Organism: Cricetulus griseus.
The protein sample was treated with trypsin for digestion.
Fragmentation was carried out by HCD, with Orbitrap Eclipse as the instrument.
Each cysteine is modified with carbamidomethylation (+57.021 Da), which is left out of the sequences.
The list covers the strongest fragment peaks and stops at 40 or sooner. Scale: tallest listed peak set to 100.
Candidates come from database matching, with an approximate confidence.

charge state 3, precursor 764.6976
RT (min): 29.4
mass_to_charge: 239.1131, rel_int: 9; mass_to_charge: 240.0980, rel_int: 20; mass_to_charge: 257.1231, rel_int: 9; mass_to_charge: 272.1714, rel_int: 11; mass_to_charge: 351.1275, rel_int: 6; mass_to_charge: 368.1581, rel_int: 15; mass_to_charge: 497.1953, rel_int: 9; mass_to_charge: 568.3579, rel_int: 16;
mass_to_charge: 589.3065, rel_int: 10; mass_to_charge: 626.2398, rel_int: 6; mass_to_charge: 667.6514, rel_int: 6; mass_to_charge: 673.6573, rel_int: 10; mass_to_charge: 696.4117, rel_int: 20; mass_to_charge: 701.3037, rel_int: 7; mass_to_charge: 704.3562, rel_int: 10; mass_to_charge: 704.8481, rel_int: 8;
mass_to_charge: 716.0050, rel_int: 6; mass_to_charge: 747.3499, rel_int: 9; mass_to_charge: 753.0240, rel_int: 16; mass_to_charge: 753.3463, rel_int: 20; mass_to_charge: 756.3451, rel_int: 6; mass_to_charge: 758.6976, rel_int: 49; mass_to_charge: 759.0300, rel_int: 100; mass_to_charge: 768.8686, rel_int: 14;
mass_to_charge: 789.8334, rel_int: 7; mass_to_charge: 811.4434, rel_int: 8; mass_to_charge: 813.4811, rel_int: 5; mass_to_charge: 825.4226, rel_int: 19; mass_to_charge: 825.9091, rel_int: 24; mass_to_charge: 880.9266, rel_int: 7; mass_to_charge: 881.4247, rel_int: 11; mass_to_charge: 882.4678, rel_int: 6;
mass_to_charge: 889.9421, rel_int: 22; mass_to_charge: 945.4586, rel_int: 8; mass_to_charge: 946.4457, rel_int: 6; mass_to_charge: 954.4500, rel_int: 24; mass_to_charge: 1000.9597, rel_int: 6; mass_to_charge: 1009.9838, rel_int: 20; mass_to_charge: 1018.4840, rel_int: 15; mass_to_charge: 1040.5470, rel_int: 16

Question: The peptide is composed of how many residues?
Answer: The peptide has 20 residues.

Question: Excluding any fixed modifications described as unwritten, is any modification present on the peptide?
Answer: No, there is none to report.

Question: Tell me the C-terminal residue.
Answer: R, arginine.

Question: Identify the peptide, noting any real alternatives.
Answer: QQQEELETEHGTADQPAKPR
How sure: 0.99

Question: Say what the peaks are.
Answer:
mz,ion
759.0300,parent-NH3^3
758.6976,parent-H2O^3
954.4500,y17^2
889.9421,y16^2
696.4117,y6
240.0980,b2-NH3
1009.9838,y18-NH3^2
825.4226,y15^2
568.3579,y5
1040.5470,y10
1018.4840,y18^2
368.1581,b3-NH3
768.8686,y14^2
272.1714,y2
881.4247,y16-NH3^2
589.3065,y11^2
704.3562,y13^2
257.1231,b2
239.1131,b2-H2O
497.1953,b4-NH3
811.4434,y7
945.4586,y17-H2O^2
789.8334,b14-H2O^2
880.9266,y16-H2O^2
626.2398,b5-NH3
882.4678,y8
756.3451,b6